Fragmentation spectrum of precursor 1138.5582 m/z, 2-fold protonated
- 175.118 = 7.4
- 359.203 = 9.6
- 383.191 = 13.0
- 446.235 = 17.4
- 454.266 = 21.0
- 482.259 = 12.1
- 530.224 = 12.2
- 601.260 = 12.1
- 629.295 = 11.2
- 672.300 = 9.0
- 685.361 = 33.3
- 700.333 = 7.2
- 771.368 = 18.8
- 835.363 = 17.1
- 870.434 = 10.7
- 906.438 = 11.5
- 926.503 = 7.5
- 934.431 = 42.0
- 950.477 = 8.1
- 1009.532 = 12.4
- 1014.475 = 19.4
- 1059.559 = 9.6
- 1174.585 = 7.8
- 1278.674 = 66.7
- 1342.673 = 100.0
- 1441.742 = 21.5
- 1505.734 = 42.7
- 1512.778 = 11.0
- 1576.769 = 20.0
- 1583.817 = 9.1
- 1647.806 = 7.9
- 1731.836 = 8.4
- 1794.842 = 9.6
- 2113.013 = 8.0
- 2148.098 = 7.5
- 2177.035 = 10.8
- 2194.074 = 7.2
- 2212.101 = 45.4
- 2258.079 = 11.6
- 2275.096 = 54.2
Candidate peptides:
* VPDGIM[+15.9949]AAYPATM[+15.9949]LQPAASPSR, probability 99%
Modifications: oxidation on M6 and oxidation on M13 | Calculated monoisotopic mass: 2275.0977 Da | Backbone bonds with an ion: 12 of 21 | From protein: Hormone-sensitive lipase (LIPE, Q05469) | Protein positions: 745-766 | Measured neutral mass: 2275.102 Da | Order taken from the database: P2-I5, P10-A11, T12-M13, L14-Q15, P16-A18, P20-S21
What each peak is: {"y1": 175.118, "y3": 359.203, "PDGI internal": 383.191, "y4": 446.235, "a5": 454.266, "b5": 482.259, "PDGIM[+15.9949] internal": 530.224, "PDGIM[+15.9949]A internal": 601.260, "b6": 629.295, "y7": 685.361, "b7": 700.333, "b8": 771.368, "b9-CH4SO": 870.434, "a9": 906.438, "y9": 926.503, "b9": 934.431, "y10-CH4SO": 1009.532, "y11": 1174.585, "y13-CH4SO": 1278.674, "y13": 1342.673, "y14-CH4SO": 1441.742, "y14": 1505.734, "y15-CH4SO": 1512.778, "y15": 1576.769, "y16-CH4SO": 1583.817, "y16": 1647.806, "y17": 1794.842, "y21-CH4SO": 2113.013, "y21": 2177.035}

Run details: In terms of species, the sample is from Homo sapiens. The digesting enzyme was trypsin. MS instrument: Q Exactive. The peak lists were processed by MaxQuant, which moves fragments of known charge to their 1+ m/z.